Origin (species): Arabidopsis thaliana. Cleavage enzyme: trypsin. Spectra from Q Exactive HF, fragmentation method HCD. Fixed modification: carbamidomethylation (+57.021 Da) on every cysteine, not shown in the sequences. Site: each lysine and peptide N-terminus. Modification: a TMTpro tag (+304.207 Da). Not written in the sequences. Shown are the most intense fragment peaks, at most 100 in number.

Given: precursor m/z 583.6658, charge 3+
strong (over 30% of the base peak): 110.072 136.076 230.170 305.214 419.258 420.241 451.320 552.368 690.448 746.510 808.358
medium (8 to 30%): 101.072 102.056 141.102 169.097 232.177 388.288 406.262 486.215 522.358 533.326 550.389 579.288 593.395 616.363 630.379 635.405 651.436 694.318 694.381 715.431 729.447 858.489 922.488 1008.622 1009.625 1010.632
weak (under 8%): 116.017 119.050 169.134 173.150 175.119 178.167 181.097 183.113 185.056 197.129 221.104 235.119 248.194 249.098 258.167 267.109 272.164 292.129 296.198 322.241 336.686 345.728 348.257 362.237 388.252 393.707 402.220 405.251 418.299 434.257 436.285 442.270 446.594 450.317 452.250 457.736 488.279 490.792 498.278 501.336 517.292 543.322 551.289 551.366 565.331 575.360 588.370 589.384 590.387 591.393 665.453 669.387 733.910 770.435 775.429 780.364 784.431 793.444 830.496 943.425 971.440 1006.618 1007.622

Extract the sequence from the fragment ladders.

With a charge of 3+, the precursor at m/z 583.6658 amounts to 1747.976 Da as a neutral molecule.

Stepping through the y ions from the C-terminus, beginning from water plus a proton (19.018):
y1 451.320: +432.302 = K(+304.21)
y2 522.358: +71.038 = A
y3 593.395: +71.037 = A
y4 690.448: +97.053 = P
Difference between MH+ and the last y ion: 1058.53 = an unassigned stretch

Starting from a proton (1.007), the b series reads from the N-terminus:
b1 452.250: +451.243 = M(+15.99) with the terminal +304.21
b2 565.331: +113.081 = L/I
b3 694.381: +129.050 = E
b4 793.444: +99.063 = V
b5 922.488: +129.044 = E

From b 922.488, y 690.448 and the neutral mass: 137.05 = H

The matched sequence, M(+15.99)LEVEHPAAK, has a theoretical mass of 1747.979 Da. The steps do not tell L from I, so the letters chosen there are not shown by the ladders.

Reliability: 99%
Labelled peaks: 451.320 -> y1; 522.358 -> y2; 593.395 -> y3; 690.448 -> y4; 345.728 -> y4(2+); 452.250 -> b1; 565.331 -> b2; 694.381 -> b3; 793.444 -> b4; 922.488 -> b5; 501.336 -> b2-64; 630.379 -> b3-64; 729.447 -> b4-64; 775.429 -> b4-18; 858.489 -> b5-64; 102.056 -> imm. E; 110.072 -> imm. H; 305.214 -> cleaved tag